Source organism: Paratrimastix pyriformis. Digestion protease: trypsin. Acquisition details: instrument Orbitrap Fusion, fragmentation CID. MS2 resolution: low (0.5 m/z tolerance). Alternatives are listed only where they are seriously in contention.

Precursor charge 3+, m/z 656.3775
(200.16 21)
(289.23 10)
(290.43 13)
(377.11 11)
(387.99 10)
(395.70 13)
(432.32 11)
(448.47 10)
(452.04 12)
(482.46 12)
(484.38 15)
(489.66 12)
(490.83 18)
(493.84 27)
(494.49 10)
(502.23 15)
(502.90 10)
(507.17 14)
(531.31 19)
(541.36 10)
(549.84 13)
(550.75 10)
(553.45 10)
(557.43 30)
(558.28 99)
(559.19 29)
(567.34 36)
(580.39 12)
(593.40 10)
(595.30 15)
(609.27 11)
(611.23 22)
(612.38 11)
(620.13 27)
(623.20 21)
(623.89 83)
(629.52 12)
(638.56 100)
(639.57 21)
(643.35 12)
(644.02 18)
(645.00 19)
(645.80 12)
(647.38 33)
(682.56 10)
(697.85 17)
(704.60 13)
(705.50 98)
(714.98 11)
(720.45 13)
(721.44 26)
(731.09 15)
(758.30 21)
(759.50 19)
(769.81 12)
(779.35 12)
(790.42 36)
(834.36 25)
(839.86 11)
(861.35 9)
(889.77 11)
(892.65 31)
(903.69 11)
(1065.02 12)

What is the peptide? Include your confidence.
[TMT6plex]-AFQTILTEIYGIVNR
Match confidence: very high

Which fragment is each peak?
558.28 → y5+
705.50 → b10++
623.89 → b9++
790.42 → b5+ or b12++
567.34 → b8++
559.19 → y5+ M+1
721.44 → y6+
834.36 → y7+
482.46 → y8++
839.86 → b13++
903.69 → b6+
502.90 → b7++
289.23 → y2+

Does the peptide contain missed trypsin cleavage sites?
The peptide contains none.

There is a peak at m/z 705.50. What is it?
It is b10++ at m/z 705.50: the first 10 residues (AFQTILTEIY), charge 2+.

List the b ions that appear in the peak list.
b6, b7, b8, b9, b10 and b13.

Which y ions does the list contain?
y2, y5, y6, y7 and y8.